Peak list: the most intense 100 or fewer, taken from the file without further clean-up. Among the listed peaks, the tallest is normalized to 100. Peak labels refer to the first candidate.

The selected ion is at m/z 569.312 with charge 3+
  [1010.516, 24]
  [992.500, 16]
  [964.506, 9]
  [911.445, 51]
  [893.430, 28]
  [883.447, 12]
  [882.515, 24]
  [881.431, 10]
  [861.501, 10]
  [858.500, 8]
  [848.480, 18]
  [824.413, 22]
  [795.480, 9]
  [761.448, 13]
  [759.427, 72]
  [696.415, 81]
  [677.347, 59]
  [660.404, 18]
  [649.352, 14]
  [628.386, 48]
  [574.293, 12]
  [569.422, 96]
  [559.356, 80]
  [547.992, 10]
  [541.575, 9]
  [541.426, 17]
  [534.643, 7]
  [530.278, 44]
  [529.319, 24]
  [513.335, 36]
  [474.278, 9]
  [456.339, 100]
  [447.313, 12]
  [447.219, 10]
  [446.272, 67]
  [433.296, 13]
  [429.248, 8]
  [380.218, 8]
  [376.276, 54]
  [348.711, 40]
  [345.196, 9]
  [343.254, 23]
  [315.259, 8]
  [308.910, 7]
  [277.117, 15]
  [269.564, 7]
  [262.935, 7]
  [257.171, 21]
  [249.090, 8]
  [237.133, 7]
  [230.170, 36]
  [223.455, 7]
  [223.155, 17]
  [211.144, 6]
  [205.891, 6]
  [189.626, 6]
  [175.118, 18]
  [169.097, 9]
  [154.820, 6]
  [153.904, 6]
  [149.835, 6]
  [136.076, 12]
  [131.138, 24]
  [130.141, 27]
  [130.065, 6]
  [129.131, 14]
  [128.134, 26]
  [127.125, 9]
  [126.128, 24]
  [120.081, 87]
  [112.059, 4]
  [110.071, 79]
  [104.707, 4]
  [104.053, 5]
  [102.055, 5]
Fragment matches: 110.07 = Imm-H | 120.08 = Imm-F | 126.13 = tag reporter | 127.13 = tag reporter | 128.13 = tag reporter | 129.13 = tag reporter | 130.14 = tag reporter | 131.14 = tag reporter | 175.12 = y1 | 230.17 = tag ion | 237.13 = int. VH | 345.20 = b1 | 348.71 = y6++ | 429.25 = y4-NH3 | 446.27 = y4 | 530.28 = b3 | 559.36 = y5 | 574.29 = b8++ | 649.35 = a4 | 677.35 = b4 | 696.42 = y6 | 795.48 = y7 | 824.41 = b5 | 882.52 = y8 | 883.45 = a6 | 893.43 = b6-H2O | 911.45 = b6 | 992.50 = b7-H2O | 1010.52 = b7
Top hit: (tmt)-DQGFFSVHITGLR
Conf.: 99%
Modified residues: a TMT 6/10/11-plex tag on the N-terminus; Molecular formula: C75[13C]4H121N20[15N]O21; Monoisotopic mass: 1704.9150 Da; Explained intensity: 54%; Bonds covered: 9 of 12; From protein: Polymeric immunoglobulin receptor (PIGR, A0ABI7W8F2); Observed mass: 1704.914 Da; Stretches of unproven order: Q2-G3, T10-L12

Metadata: Material from Felis catus was analysed. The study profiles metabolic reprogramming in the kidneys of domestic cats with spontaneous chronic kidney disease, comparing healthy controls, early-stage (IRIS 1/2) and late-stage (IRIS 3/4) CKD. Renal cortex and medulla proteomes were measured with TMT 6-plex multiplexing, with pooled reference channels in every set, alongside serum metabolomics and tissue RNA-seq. The sample: material: kidney medulla. Protease: trypsin. These spectra were measured on Orbitrap Fusion Lumos.